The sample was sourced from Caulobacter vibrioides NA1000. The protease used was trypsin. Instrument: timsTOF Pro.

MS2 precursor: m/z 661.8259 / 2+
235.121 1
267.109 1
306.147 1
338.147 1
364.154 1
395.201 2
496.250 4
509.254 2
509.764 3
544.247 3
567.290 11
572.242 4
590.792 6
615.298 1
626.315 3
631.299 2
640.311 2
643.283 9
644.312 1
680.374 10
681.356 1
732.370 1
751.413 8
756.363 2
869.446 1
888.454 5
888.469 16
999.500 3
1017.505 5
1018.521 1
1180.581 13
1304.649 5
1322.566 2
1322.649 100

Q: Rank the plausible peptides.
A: AAYEHAIATGYR - 99%

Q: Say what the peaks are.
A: {"internal EH": 267.109, "b3": 306.147, "internal EHA": 338.147, "y3": 395.201, "y4": 496.250, "y9(2+)": 509.254, "y5": 567.290, "b5": 572.242, "y10(2+)": 590.792, "y11(2+)": 626.315, "b6": 643.283, "y6": 680.374, "y7": 751.413, "b7": 756.363, "y8": 888.469, "y9-H2O": 999.500, "y9": 1017.505, "y10": 1180.581, "parent": 1322.649}